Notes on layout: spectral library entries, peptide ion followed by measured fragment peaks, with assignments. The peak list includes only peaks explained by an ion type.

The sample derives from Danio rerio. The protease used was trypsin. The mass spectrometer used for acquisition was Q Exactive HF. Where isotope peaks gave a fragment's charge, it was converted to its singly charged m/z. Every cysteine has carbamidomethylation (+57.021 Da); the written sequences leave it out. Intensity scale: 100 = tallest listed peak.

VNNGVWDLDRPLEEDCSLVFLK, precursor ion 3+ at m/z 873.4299
m/z 197.093; abundance 10; ann b2-NH3
m/z 214.119; abundance 15; ann b2
m/z 260.197; abundance 11; ann y2
m/z 407.266; abundance 19; ann y3
m/z 803.428; abundance 7; ann y13²⁺
m/z 866.481; abundance 8; ann y7
m/z 917.484; abundance 13; ann y15²⁺
m/z 1239.599; abundance 7; ann y10
m/z 1948.968; abundance 47; ann y16
m/z 2135.050; abundance 100; ann y17
m/z 2234.098; abundance 13; ann y18
m/z 2291.143; abundance 27; ann y19
m/z 2388.147; abundance 10; ann y20-NH3
Conf.: 0.90

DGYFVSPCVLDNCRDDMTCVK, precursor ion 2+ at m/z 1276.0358
m/z 246.181; abundance 2; ann y2
m/z 334.176; abundance 2; ann int. FVS
m/z 336.119; abundance 18; ann b3
m/z 357.156; abundance 1; ann int. PCV
m/z 368.161; abundance 2; ann int. GYF
m/z 406.211; abundance 4; ann y3
m/z 455.193; abundance 2; ann a4
m/z 483.189; abundance 10; ann b4
m/z 507.257; abundance 3; ann y4
m/z 554.259; abundance 2; ann a5
m/z 582.252; abundance 3; ann b5
m/z 585.269; abundance 3; ann int. PCVLD
m/z 638.301; abundance 5; ann y5
m/z 651.278; abundance 2; ann b6-H2O
m/z 669.291; abundance 3; ann b6
m/z 753.324; abundance 3; ann y6
m/z 1026.452; abundance 1; ann y17-NH3²⁺
m/z 1108.468; abundance 4; ann y18²⁺
m/z 1298.515; abundance 11; ann y10
m/z 1413.535; abundance 4; ann y11
m/z 1526.657; abundance 5; ann y12
m/z 1527.628; abundance 2; ann b13
m/z 1798.734; abundance 3; ann b15
m/z 1864.787; abundance 1; ann y15-H2O
m/z 1865.747; abundance 2; ann y15-NH3
m/z 1882.800; abundance 35; ann y15
m/z 1913.777; abundance 6; ann b16
m/z 1951.781; abundance 1; ann y16-H2O
m/z 1952.804; abundance 3; ann y16-NH3
m/z 1969.824; abundance 30; ann y16
m/z 2068.886; abundance 6; ann y17
m/z 2436.047; abundance 16; ann y20
m/z 2551.062; abundance 100; ann precursor
Conf.: 0.99